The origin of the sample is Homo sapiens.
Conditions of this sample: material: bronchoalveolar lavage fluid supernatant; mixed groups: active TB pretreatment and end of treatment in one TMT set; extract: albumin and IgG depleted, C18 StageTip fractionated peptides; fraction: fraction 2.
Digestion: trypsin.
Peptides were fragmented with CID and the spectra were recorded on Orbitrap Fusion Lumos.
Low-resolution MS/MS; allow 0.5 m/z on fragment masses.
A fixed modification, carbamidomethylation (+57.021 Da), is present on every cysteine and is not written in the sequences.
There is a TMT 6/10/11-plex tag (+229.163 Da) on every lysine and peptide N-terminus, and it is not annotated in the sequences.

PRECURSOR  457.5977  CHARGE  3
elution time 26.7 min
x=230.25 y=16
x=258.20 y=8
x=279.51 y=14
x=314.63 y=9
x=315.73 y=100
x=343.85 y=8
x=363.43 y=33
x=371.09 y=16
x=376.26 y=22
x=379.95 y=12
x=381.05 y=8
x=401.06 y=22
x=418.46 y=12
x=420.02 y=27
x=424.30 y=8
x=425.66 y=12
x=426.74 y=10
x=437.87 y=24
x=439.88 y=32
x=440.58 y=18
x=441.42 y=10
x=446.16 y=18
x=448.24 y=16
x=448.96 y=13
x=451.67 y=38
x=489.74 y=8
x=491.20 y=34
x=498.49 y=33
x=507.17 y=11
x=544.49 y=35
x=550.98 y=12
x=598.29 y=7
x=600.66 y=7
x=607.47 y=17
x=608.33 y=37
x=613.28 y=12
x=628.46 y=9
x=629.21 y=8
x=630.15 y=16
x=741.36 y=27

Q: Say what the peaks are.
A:
mz,ion
376.26,y(1) +K
491.20,y(2) +D
628.46,y(3) +H
314.63,y(3)++
741.36,y(4) +I
371.09,y(4)++
258.20,b(2)++ +RE
630.15,b(3) +D
315.73,b(3)++
440.58,b(5)++ +IH
498.49,b(6)++ +D
613.28,b(3)-NH3
451.67,precursor-H2O+++

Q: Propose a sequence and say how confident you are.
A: {"REDIHDK": 0.95}

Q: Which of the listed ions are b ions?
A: b2, b3, b5 and b6.

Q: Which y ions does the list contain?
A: y1, y2, y3 and y4.